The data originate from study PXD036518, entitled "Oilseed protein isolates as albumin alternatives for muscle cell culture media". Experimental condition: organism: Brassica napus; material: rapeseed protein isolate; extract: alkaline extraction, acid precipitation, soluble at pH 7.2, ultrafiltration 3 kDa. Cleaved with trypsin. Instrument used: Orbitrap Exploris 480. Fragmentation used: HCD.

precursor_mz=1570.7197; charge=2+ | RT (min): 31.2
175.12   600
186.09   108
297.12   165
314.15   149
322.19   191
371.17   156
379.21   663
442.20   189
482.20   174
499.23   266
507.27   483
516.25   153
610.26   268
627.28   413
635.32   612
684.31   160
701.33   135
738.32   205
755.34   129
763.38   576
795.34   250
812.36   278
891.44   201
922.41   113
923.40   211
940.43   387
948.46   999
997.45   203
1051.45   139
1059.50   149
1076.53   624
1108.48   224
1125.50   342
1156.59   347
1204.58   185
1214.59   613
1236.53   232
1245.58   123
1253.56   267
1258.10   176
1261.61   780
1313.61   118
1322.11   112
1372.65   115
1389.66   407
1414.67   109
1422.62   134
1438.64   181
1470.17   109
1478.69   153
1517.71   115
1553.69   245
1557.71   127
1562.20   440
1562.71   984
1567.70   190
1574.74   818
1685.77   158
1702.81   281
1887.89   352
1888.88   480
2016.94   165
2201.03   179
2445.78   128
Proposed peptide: GQQGQQGQQGQQGQQGQQGQQGQQQQGFR, 0.99
Modified residues: none; Chemical formula: C123H194N50O48; Calculated mass: 3139.4277 Da; Intensity explained: 81%; Bonds covered: 26 of 28; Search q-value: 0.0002; Observed mass: 3139.425 Da
Matched peaks:
y1 175.12
b2 186.09
b3-NH3 297.12
b3 314.15
y2 322.19
b4 371.17
y3 379.21
internal-QQGQ 442.20
b5-NH3 482.20
b5 499.23
y4 507.27
b6-NH3 610.26
b6 627.28
y5 635.32
b7 684.31
y6 763.38
b8-NH3 795.34
b8 812.36
y7 891.44
b9-H2O 922.41
b9-NH3 923.40
b9 940.43
y8 948.46
b10 997.45
y9-NH3 1059.50
y9 1076.53
b11-NH3 1108.48
b11 1125.50
y10 1204.58
b12-NH3 1236.53
b12 1253.56
y11 1261.61
y12-NH3 1372.65
y12 1389.66
b14 1438.64
y13 1517.71
y14-NH3 1557.71
prec-NH3^2+ 1562.20
prec-NH3^2+ iso1 1562.71
y14 1574.74
y15-NH3 1685.77
y15 1702.81
y17 1887.89
y17 iso1 1888.88
y20 2201.03